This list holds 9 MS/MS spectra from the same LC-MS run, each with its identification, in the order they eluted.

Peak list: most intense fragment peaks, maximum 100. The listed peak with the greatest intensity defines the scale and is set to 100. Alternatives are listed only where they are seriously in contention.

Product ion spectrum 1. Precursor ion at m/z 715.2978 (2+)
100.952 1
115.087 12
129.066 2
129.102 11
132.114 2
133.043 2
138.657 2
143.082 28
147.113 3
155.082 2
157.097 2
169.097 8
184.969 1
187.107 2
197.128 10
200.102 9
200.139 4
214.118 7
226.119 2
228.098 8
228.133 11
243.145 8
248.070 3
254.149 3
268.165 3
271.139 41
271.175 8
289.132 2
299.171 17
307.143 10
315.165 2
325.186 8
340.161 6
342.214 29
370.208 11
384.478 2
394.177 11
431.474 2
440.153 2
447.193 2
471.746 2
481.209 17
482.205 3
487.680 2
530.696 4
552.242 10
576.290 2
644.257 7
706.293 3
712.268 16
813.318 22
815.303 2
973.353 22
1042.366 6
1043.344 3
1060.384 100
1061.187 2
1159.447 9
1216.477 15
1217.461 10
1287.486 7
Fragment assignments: 1060.384: y9, 271.139: b4, 342.214: a5, 143.082: b2, 973.353: y8, 813.318: y7, 481.209: y4, 299.171: int(AAGV), 712.268: y6, 1216.477: y11, 115.087: a2, 228.133: int(AGV), 394.177: y3, 370.208: b5, 129.102: y1-H2O, 552.242: y5, 307.143: y2, 1159.447: y10, 200.102: int(AAG), 169.097: int(VS-H2O), 243.145: a4, 214.118: b3, 644.257: y12²⁺, 1042.366: y9-H2O, 530.696: y9²⁺, 248.070: int(SC[+57.0215]), 147.113: y1, 706.293: prec-H2O²⁺, 1043.344: y9-NH3, 157.097: int(GV), 133.043: imm C(cam), 315.165: int(AGVS), 187.107: int(VS), 129.066: int(AG), 289.132: y2-H2O
Hits:
- AAAGVSC[+57.0215]TC[+57.0215]ASSC[+57.0215]K, 0.99
Mods: carbamidomethylation on C7, carbamidomethylation on C9 and carbamidomethylation on C13
Mass error: +1.0 ppm
Neutral mass: 1428.581 Da

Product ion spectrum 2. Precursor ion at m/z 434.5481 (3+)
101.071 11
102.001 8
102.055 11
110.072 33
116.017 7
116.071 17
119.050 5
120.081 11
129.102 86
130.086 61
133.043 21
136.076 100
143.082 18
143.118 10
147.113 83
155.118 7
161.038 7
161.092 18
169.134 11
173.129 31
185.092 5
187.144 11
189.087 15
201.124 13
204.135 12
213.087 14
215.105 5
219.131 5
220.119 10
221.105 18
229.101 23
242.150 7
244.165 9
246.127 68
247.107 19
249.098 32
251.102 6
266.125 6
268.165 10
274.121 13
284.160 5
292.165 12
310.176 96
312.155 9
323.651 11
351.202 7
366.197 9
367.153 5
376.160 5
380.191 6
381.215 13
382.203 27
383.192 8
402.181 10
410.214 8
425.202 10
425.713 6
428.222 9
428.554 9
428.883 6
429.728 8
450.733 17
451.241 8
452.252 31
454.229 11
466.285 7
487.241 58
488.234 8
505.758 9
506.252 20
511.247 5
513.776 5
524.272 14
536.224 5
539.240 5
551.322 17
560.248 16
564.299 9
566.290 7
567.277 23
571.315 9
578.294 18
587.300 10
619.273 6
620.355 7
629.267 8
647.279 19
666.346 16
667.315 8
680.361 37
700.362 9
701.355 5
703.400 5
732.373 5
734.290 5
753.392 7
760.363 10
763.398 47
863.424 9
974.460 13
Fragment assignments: 136.076: imm Y, 310.176: y2, 129.102: y1-H2O, 147.113: y1, 246.127: a2, 130.086: y1-NH3, 763.398: y7, 110.072: imm H, 452.252: y4, 382.203: y7²⁺, 133.043: a1, 506.252: y9-NH3²⁺, 143.082: int(AA), 551.322: y5, 450.733: y8²⁺, 666.346: y6, 213.087: int(PD), 381.215: y3, 974.460: b9-H2O, 274.121: b2, 292.165: y2-H2O, 454.229: int(PDVAA), 101.071: imm Q, 402.181: b3, 505.758: y9-H2O²⁺, 312.155: int(PDV), 383.192: int(PDVA), 242.150: int(LQ), 619.273: b5-NH3, 266.125: int(QH), 376.160: b6²⁺, 511.247: a4, 215.105: int(DV), 734.290: b6-NH3, 185.092: int(PD-CO), 539.240: b4
Hits:
- C[+57.0215]LQHPDVAAYK, 0.99
Mods: carbamidomethylation on C1
Mass error: -0.7 ppm
Neutral mass: 1300.622 Da

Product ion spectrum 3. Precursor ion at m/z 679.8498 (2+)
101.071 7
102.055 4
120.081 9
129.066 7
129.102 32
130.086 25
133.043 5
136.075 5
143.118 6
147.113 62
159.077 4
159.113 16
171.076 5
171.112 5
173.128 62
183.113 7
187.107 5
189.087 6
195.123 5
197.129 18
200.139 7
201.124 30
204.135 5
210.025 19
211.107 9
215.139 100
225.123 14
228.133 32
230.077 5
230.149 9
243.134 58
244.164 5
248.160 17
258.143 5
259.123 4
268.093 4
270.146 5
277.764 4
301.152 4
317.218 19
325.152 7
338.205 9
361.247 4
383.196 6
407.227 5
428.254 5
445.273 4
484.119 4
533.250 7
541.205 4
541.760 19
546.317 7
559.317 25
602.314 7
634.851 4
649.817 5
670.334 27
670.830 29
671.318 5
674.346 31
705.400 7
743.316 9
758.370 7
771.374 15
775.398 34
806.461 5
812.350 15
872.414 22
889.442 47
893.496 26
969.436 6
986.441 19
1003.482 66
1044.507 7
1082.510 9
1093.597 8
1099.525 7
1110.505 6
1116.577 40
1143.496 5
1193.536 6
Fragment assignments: 215.139: a2, 1003.482: y9, 147.113: y1, 243.134: b2, 889.442: y8, 1116.577: y10, 775.398: y7, 228.133: int(LN), 129.102: y1-H2O, 674.346: y6, 130.086: y1-NH3, 559.317: y5, 872.414: y8-NH3, 317.218: y3, 986.441: y9-NH3, 225.123: b2-H2O, 338.205: b3-H2O, 1099.525: y10-NH3, 101.071: imm Q, 200.139: int(LN-CO), 758.370: y7-NH3, 143.118: int(GI-CO), 230.077: int(DN), 171.112: int(GI), 428.254: y4-NH3, 102.055: a1, 445.273: y4
Hits:
- EILNNTDNQGIK, 0.99
Mods: none
Mass error: +0.9 ppm
Neutral mass: 1357.685 Da

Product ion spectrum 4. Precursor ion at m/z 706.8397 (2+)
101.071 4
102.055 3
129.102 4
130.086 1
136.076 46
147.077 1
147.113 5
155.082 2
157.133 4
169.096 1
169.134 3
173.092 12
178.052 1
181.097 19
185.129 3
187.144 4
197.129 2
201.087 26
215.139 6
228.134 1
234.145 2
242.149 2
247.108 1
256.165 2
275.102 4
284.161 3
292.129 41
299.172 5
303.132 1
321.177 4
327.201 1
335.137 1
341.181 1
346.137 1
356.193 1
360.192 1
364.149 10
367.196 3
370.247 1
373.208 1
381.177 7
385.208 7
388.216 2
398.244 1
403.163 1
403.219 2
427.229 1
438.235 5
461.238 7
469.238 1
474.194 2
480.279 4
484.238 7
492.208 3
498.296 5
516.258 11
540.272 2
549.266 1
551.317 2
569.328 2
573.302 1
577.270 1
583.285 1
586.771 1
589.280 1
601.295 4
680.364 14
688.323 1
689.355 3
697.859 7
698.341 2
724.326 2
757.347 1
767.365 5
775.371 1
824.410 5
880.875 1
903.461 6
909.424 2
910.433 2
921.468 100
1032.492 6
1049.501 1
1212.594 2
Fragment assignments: 921.468: y9, 136.076: imm Y, 292.129: int(YQ), 201.087: b2, 680.364: y6, 173.092: a2, 516.258: y10-H2O²⁺, 364.149: b3, 484.238: y4, 461.238: y9²⁺, 1032.492: y10-NH3, 903.461: y9-H2O, 438.235: int(PGSPV), 147.113: y1, 824.410: y8, 321.177: y3, 129.102: y1-H2O, 101.071: imm Q, 601.295: int(PGSPVY), 492.208: b4, 102.055: imm E, 284.161: int(SPV), 169.134: int(PV-CO), 234.145: y2, 474.194: b4-H2O, 197.129: int(PV), 1212.594: y11, 155.082: int(PG), 130.086: y1-NH3, 346.137: b3-H2O, 341.181: int(GSPV), 360.192: int(PVY)
Hits:
- AEYQPGSPVYSSK, 0.99
Mods: none
Mass error: +2.0 ppm
Neutral mass: 1411.665 Da

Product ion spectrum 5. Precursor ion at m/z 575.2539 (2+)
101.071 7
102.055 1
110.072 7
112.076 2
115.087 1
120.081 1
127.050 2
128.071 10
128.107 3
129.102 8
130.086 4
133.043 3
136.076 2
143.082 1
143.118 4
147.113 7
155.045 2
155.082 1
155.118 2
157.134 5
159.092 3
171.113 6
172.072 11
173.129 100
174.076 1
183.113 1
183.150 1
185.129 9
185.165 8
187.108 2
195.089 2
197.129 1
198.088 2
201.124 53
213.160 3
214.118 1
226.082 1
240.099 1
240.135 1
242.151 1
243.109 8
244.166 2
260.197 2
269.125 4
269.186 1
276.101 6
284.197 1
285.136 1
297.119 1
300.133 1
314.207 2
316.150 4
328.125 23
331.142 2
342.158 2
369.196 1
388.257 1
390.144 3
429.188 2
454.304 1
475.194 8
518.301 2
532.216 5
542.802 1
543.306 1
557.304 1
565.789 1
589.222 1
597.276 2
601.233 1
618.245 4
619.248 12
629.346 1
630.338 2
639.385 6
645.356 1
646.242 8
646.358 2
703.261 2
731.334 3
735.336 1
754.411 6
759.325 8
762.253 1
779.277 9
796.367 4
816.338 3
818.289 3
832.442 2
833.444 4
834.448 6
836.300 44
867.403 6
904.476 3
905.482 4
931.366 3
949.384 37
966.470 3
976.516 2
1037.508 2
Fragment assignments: 173.129: a2, 201.124: b2, 836.300: y8, 949.384: y9, 328.125: y3, 619.248: y6, 779.277: y7, 475.194: y4, 185.165: int(VI-CO), 110.072: imm H, 171.113: int(IG), 532.216: y5, 143.118: int(IG-CO), 133.043: imm C(cam), 390.144: y7²⁺, 213.160: int(VI), 931.366: y9-H2O, 818.289: y8-H2O, 331.142: int(IGC[+57.0215]), 314.207: b3, 195.089: int(HG), 429.188: int(SGFH), 342.158: int(GFH), 120.081: imm F, 183.113: b2-H2O, 285.136: int(FH), 601.233: y6-H2O
Hits:
- TVIGC[+57.0215]SGFHGD, 0.99
Mods: carbamidomethylation on C5
Mass error: +1.0 ppm
Neutral mass: 1148.493 Da

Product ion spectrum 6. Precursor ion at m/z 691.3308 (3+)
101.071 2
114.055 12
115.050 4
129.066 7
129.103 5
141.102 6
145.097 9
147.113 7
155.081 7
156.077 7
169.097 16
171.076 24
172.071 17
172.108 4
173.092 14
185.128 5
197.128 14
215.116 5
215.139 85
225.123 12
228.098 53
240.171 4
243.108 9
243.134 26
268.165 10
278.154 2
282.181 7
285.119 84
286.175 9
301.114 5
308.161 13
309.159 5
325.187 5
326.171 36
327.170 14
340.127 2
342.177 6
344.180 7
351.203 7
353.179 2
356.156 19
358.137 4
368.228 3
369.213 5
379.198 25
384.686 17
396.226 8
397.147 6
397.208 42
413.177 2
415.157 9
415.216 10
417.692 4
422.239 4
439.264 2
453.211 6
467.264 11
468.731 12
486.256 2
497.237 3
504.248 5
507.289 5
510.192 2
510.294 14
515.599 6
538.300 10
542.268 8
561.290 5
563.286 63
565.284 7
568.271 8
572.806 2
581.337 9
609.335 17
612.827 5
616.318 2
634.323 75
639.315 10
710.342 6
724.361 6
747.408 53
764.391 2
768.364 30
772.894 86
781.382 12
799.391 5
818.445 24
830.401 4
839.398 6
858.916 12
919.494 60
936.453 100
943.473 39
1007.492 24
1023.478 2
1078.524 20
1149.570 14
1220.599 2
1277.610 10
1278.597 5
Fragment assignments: 936.453: y8, 772.894: y16²⁺, 285.119: b4, 228.098: b3, 768.364: y6, 1007.492: y9, 171.076: b2, 1078.524: y10, 356.156: b5, 172.071: int(GGG), 384.686: y6²⁺, 1149.570: y11, 114.055: b1, 468.731: y8²⁺, 858.916: y18²⁺, 467.264: int(PGLGAA), 639.315: y13²⁺, 268.165: int(PGL), 1277.610: y13, 243.108: int(GGGA), 542.268: y4, 396.226: int(PGLGA), 156.077: y1, 839.398: y7, 724.361: y15²⁺, 301.114: int(GAGD), 504.248: y9²⁺, 325.187: int(PGLG), 830.401: y17²⁺, 1220.599: y12, 413.177: b6, 510.192: b7-H2O
Hits:
- [+42.0106]-AGGGAGDPGLGAAAAPAPETREH, 0.99
Mods: acetylation on the N-terminus
Mass error: -0.6 ppm
Neutral mass: 2070.971 Da

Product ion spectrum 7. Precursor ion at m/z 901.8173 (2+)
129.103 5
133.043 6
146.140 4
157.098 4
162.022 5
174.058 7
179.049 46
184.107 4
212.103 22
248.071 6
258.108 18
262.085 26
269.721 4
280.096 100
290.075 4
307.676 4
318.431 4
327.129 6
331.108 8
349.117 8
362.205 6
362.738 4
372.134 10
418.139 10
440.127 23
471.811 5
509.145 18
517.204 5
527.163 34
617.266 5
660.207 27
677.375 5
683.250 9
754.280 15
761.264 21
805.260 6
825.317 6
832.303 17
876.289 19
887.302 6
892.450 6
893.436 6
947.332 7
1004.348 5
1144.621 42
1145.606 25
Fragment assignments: 280.096: y2, 179.049: y1, 527.163: y4, 660.207: b5, 262.085: y2-H2O, 440.127: y3, 212.103: int(PN), 509.145: y4-H2O, 754.280: y7, 372.134: int(PNC[+57.0215]), 683.250: y6, 331.108: int(SC[+57.0215]T-H2O), 349.117: int(SC[+57.0215]T), 174.058: b1, 327.129: int(DPN), 248.071: int(C[+57.0215]S), 825.317: y8, 133.043: imm C(cam), 129.103: int(GV-CO), 157.098: int(GV), 184.107: int(PN-CO)
Hits:
- [+42.0106]-MDPNC[+57.0215]SC[+57.0215]AAAGVSC[+57.0215]TC[+57.0215], 0.99
Mods: acetylation on the N-terminus, carbamidomethylation on C5, carbamidomethylation on C7, carbamidomethylation on C14 and carbamidomethylation on C16
Mass error: +0.1 ppm
Neutral mass: 1801.620 Da

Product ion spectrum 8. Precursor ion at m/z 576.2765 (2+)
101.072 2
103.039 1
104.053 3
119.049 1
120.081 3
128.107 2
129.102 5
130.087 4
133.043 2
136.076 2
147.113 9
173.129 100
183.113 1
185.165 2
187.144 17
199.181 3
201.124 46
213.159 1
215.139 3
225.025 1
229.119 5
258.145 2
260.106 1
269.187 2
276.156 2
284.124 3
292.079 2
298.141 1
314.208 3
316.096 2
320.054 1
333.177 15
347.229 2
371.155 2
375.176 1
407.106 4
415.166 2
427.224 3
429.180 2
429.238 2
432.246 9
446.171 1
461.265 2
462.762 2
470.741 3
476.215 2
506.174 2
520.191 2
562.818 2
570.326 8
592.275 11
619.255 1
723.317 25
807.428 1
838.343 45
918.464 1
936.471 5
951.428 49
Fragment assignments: 173.129: a2, 951.428: y8, 201.124: b2, 838.343: y7, 723.317: y6, 333.177: y3, 592.275: y5, 147.113: y1, 432.246: y4, 229.119: int(LD), 129.102: y1-H2O, 407.106: int(DMC[+57.0215]), 130.087: y1-NH3, 314.208: b3, 104.053: imm M, 476.215: y8²⁺, 258.145: y2-H2O, 133.043: imm C(cam), 292.079: int(MC[+57.0215]), 276.156: y2, 429.238: b4, 520.191: int(LDMC[+57.0215]), 506.174: int(DMC[+57.0215]V), 183.113: b2-H2O, 260.106: int(C[+57.0215]V), 446.171: int(C[+57.0215]VGE)
Hits:
- SLLDMC[+57.0215]VGEK, 0.99
Mods: carbamidomethylation on C6
Mass error: +1.9 ppm
Neutral mass: 1150.538 Da

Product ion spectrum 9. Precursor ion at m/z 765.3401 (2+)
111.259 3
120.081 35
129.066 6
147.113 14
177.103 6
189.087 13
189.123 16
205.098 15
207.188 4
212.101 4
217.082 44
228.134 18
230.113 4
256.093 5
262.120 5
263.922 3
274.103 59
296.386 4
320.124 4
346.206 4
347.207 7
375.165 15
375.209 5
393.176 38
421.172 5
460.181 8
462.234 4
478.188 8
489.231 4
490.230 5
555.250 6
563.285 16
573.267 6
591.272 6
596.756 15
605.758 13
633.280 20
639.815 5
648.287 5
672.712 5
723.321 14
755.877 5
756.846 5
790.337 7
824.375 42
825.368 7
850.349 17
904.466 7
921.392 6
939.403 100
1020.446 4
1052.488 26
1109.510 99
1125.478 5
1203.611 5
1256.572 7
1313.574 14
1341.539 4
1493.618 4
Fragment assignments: 939.403: y8, 1109.510: y10, 274.103: b3, 217.082: b2, 824.375: y7, 393.176: a4, 120.081: imm F, 1052.488: y9, 563.285: a6, 189.123: y2, 205.098: int(GF), 596.756: b11-H2O²⁺, 1313.574: y12, 723.321: y6, 189.087: a2, 605.758: b11²⁺, 460.181: b5-H2O, 478.188: b5, 1256.572: y11, 573.267: b6-H2O, 591.272: b6, 177.103: int(GF-CO), 555.250: y10²⁺, 921.392: y8-H2O, 262.120: int(GFG), 421.172: b4, 648.287: y12-H2O²⁺, 256.093: b3-H2O, 1341.539: b12, 320.124: int(DGF)
Hits:
- TDGFGIDTC[+57.0215]RSMVA, 0.99
Mods: carbamidomethylation on C9
Mass error: +0.4 ppm
Neutral mass: 1528.666 Da

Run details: Species of origin: Homo sapiens. The sample: material: colorectal tissue, microdissected cells (FFPE); clinical group: normal mucosa. Fragmentation | HCD.